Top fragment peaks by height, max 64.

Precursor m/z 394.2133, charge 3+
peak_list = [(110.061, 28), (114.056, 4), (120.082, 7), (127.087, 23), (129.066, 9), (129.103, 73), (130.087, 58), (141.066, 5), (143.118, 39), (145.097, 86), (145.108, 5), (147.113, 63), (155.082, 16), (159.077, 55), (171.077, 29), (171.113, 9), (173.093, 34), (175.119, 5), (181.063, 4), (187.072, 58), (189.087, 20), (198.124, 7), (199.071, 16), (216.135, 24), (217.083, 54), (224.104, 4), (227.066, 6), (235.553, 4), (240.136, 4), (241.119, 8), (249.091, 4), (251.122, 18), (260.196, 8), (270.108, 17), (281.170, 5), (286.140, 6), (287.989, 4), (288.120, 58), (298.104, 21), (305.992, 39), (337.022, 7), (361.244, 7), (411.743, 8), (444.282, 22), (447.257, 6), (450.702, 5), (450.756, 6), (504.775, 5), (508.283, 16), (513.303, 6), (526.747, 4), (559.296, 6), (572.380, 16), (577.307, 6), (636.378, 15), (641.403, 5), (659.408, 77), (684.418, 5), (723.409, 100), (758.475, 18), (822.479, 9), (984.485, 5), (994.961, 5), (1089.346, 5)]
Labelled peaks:
* 147.113 = y1 +K
* 260.196 = y2 +I
* 361.244 = y3 +T
* 508.283 = y4 +M[Oxidation]
* 636.378 = y5 +K
* 723.409 = y6 +S
* 822.479 = y7 +V
* 411.743 = y7^2+
* 447.257 = y8^2+ +A
* 504.775 = y9^2+ +D
* 173.093 = b2 +AT
* 288.120 = b3 +D
* 129.103 = y1-H2O
* 130.087 = y1-NH3
* 444.282 = y4-CH4SO
* 572.380 = y5-CH4SO
* 659.408 = y6-CH4SO
* 758.475 = y7-CH4SO
* 155.082 = b2-H2O
* 270.108 = b3-H2O
* 145.097 = a2
* 286.140 = internal-DAV
ID: ATDAVSKM[Oxidation]TIK
ID confidence: firm, 99%
Other contenders: none found
Elemental formula: C49H89N13O18S | Monoisotopic mass: 1179.6169 Da | Intensity explained: 55% | Cleavages seen: 9 of 10 | Taxon: Homo sapiens | Observed mass: 1179.618 Da

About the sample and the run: Biological source: Homo sapiens. Enzyme used for proteolysis: trypsin. The experiment used HCD for fragmentation.